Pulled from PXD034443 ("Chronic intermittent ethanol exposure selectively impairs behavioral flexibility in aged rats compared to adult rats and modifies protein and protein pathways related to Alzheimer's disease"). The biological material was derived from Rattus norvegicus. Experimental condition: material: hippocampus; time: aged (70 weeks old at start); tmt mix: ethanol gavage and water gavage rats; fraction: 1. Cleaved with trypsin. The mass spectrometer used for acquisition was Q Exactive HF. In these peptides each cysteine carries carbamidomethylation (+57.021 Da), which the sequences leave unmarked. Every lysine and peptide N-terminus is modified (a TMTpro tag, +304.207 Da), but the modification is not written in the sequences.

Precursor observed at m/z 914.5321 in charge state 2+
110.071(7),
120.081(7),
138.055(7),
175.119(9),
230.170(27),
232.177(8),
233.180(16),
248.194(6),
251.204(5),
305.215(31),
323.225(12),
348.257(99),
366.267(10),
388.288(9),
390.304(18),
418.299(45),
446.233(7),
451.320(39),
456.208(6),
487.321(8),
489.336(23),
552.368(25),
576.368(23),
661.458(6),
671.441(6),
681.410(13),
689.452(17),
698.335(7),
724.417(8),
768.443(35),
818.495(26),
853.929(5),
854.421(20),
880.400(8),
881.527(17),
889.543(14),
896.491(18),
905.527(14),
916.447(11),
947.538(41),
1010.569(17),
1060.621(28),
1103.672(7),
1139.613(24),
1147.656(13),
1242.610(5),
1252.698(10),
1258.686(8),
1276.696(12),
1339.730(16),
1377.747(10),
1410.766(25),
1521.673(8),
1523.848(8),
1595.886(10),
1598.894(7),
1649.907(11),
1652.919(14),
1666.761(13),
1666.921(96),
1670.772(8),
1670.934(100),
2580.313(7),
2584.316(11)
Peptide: LASIEELSETK (firm, 99%)
Formula: C68[13C]14H140N14[15N]4O27 | Matched intensity: 46% | Bond coverage: 10 of 10 | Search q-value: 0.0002 | Protein match: Sacsin (Sacs, D4A1D3) | Neutral mass: 1827.050 Da
Fragment assignments: 451.320: y1, 552.368: y2, 681.410: y3, 768.443: y4, 881.527: y5, 1010.569: y6, 1139.613: y7, 1252.698: y8, 1339.730: y9, 1410.766: y10, 418.299: b1, 489.336: b2, 576.368: b3, 689.452: b4, 818.495: b5, 947.538: b6, 1060.621: b7, 1147.656: b8, 1276.696: b9, 1377.747: b10, 671.441: b4-H2O, 1258.686: b9-H2O, 390.304: a1, 661.458: a4, 905.527: parent-H2O 2+, 305.215: intact tag